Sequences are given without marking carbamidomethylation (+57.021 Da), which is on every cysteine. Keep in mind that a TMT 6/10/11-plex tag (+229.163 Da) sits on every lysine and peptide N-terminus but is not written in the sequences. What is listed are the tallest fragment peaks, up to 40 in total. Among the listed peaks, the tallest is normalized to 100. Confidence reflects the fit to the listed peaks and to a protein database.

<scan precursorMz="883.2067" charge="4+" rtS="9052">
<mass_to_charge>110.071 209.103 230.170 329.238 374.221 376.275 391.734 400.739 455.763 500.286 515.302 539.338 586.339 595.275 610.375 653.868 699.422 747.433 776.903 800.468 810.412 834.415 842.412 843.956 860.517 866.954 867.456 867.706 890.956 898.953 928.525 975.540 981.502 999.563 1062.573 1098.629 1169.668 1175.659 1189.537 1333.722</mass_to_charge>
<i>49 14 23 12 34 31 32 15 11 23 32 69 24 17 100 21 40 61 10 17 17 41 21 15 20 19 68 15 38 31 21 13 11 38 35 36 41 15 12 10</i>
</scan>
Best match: VADALTQAVAHM(ox)DDLPTAMSALSDLHAYK
Certainty: 60%
Other candidates: VADALTQAVAHMDDLPTAM(ox)SALSDLHAYK 40%
The fragments leave the site open.
Fragment ions (first sequence):
610.375 y3
539.338 y2
867.456 y14++
747.433 y4
110.071 immonium H
1169.668 b10
699.422 b5
999.563 b8
1098.629 b9
1062.573 y7
374.221 y4++
515.302 b3
376.275 y1
898.953 b15++
586.339 b4
230.170 cleaved tag
842.412 b14++
653.868 b11++
928.525 b7
860.517 y5
800.468 b6
810.412 y13-NH3++
1175.659 y8
209.103 internal-AH
975.540 y6
329.238 b1
1333.722 y10

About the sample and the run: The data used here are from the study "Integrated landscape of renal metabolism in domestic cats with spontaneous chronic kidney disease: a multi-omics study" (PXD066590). Origin (species): Felis catus. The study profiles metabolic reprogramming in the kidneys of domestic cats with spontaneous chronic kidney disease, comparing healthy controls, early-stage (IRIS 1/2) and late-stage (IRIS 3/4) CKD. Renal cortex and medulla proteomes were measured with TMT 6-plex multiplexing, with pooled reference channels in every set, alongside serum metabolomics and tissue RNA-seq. Conditions of this sample: material: kidney medulla. Protease used: trypsin. The measurements were made on Orbitrap Fusion Lumos.